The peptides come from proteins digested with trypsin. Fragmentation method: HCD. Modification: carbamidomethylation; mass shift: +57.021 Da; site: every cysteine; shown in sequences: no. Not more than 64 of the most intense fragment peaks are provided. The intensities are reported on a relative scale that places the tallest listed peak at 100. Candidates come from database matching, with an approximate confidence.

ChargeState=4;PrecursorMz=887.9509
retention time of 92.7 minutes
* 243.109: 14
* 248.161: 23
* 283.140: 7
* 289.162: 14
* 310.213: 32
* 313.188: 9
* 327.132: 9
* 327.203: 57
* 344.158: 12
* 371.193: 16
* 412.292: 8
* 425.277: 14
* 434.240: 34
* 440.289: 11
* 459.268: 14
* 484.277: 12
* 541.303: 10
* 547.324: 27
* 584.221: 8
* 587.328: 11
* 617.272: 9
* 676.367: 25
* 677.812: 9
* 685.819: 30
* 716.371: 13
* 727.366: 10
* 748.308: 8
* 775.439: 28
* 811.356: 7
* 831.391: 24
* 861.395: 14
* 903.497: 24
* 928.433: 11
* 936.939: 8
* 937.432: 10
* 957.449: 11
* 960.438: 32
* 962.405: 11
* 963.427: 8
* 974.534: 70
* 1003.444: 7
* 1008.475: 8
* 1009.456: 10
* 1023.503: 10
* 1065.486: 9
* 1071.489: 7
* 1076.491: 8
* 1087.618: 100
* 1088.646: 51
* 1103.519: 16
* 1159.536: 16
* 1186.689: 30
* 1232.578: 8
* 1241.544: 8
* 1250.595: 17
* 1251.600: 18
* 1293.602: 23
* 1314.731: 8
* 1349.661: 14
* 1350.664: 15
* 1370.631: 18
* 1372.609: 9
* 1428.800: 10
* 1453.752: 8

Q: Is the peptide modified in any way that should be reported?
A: None to report.

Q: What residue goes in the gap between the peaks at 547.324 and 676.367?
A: The observed gap, 129.043, agrees with the residue mass of glutamate (E), 129.043.

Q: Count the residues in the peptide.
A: 32 amino acid residues.

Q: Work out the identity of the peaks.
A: 248.161: y2 +TK, 434.240: y3 +W, 547.324: y4 +L, 676.367: y5 +E, 775.439: y6 +V, 903.497: y7 +Q, 974.534: y8 +A, 1087.618: y9 +L, 1186.689: y10 +V, 1314.731: y11 +Q, 1428.800: y12 +N, 327.203: b3 +LVN, 440.289: b4 +L, 1023.503: b10, 727.366: b14²⁺, 936.939: b18²⁺, 1103.519: b11-NH3, 928.433: b18-NH3²⁺, 412.292: a4, 243.109: internal-NQ, 313.188: internal-LAQ, 344.158: internal-TNQ, 937.432: b18²⁺ isotope

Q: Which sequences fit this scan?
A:
1) LVNLGCATGHPSFVMSNSFTNQVLAQVELWTK | very strong, 99%

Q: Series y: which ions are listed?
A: y2, y3, y4, y5, y6, y7, y8, y9, y10, y11 and y12.

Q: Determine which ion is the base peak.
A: Assignment for m/z 1087.618: y9, i.e. the last 9 residues (LAQVELWTK), charge 1+.

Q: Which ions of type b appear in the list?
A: b3, b4, b10, b14 and b18.

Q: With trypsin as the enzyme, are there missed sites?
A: It has none.